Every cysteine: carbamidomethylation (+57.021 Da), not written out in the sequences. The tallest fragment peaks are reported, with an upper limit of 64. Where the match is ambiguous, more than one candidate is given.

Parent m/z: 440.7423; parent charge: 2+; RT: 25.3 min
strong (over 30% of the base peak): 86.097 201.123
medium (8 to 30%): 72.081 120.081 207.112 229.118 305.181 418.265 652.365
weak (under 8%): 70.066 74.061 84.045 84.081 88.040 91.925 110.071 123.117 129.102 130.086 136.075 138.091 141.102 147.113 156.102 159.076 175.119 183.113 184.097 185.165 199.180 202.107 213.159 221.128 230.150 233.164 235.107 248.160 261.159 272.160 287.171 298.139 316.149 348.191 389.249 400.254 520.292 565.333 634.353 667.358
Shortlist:
  DLSFLGTK, 99%
Modified residues: none
Elemental formula: C40H65N9O13
Matched intensity: 82%
From protein: Amidohydrolase family, putative (COPRO5265_0712, B5Y8G3)
Protein positions: 238-245
Species: Coprothermobacter proteolyticus
Measured neutral mass: 879.470 Da
Residues the ladder does not order: D1-L2
Matched peaks: 201.12 is a2; 86.10 is Imm-L/I; 652.37 is y6; 305.18 is y3; 120.08 is Imm-F; 207.11 is internal SF-CO; 229.12 is b2; 418.27 is y4; 147.11 is y1; 129.10 is y1-H2O; 235.11 is internal SF; 88.04 is a1; 84.08 is Imm-K-NH3; 248.16 is y2; 565.33 is y5; 130.09 is y1-NH3; 634.35 is y6-H2O; 230.15 is y2-H2O; 298.14 is b3-H2O; 287.17 is y3-H2O; 159.08 is internal GT; 74.06 is Imm-T; 233.16 is internal FL-CO; 348.19 is internal LSF; 400.25 is y4-H2O; 261.16 is internal FL; 272.16 is internal LGT; 316.15 is b3

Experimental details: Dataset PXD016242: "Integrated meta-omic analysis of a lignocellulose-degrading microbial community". Experimental condition: organism: SEM1b microbial consortium (Ruminiclostridium thermocellum, Coprothermobacter proteolyticus, Methanothermobacter thermautotrophicus and others); material: cells from culture; medium: spruce cellulose medium; time: 18 h. Digestion was done with trypsin. Instrument: Q Exactive, HCD.